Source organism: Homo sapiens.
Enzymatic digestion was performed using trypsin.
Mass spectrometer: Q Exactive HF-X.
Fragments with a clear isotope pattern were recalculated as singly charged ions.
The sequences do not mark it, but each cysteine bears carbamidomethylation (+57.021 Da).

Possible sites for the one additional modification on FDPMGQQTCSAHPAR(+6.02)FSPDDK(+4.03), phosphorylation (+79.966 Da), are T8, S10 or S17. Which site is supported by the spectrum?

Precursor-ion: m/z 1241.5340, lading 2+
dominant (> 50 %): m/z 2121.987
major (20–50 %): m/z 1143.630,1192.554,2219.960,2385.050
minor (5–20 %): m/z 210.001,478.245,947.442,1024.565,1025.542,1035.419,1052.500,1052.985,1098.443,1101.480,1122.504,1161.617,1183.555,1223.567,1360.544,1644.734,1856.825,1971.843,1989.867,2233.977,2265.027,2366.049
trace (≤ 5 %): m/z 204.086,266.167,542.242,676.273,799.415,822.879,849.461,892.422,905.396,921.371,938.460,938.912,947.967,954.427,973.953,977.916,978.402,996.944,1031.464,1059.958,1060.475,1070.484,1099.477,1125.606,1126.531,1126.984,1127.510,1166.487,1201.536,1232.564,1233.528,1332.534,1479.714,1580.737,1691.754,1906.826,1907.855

Compatible with y7 at 954.427, y9 at 1122.504 and b12 at 1360.544: S17. Not compatible: S10. The observation of y7 at 954.427, y9 at 1122.504 and b12 at 1360.544 is consistent with S17 and inconsistent with T8. Site = S17; peptide = FDPMGQQTCSAHPAR(+6.02)FS(+79.97)PDDK(+4.03).

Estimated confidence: confident, 99%
Peak annotations: 2121.987 is y19-H3PO4, 1192.554 is parent-H3PO4²⁺, 2219.960 is y19, 1360.544 is b12, 2233.977 is b20-H3PO4, 1024.565 is y9-H3PO4, 1161.617 is y10-H3PO4, 478.245 is y4, 1101.480 is y19-H2O²⁺, 1122.504 is y9, 947.442 is y17-H3PO4²⁺, 1580.737 is y14-H3PO4, 1906.826 is b17-H3PO4, 1166.487 is b20²⁺, 1059.958 is b19-H3PO4²⁺, 954.427 is y7, 266.167 is y2, 542.242 is PMGQQ internal, 1479.714 is y13-H3PO4, 905.396 is b8, 676.273 is b6